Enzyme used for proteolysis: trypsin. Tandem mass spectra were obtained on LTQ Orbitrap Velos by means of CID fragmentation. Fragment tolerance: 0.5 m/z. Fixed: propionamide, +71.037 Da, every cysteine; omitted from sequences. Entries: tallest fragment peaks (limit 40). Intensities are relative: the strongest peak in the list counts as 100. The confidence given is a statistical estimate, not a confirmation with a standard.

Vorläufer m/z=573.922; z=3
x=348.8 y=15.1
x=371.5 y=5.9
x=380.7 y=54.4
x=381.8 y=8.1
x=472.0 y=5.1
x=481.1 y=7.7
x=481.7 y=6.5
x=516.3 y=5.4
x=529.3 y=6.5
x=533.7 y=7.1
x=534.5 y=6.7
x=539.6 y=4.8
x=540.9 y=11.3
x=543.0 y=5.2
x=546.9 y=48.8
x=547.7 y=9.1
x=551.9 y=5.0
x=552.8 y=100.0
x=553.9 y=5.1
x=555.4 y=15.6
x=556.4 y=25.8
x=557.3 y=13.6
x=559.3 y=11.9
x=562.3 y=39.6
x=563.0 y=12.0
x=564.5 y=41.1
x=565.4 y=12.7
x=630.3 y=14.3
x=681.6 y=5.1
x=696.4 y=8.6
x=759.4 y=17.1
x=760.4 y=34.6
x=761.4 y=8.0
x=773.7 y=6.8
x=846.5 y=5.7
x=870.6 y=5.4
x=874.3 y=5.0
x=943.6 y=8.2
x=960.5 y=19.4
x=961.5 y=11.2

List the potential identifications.
RSDSLAESNPM(+15.99)M(+15.99)GHR (firm)

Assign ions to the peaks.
[(516.3, "y4"), (529.3, "b10++"), (559.3, "b5"), (630.3, "b6"), (681.6, "y12++"), (759.4, "b7"), (760.4, "y6"), (761.4, "y6 M+1"), (846.5, "b8"), (874.3, "y7"), (960.5, "b9")]

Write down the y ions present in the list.
y4, y6, y7 and y12.

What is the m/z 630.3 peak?
For m/z 630.3, the assignment is b6: the first 6 residues (RSDSLA), charge 1+.

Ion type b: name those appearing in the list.
b5, b6, b7, b8, b9 and b10.

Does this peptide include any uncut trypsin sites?
n = 1; after R1.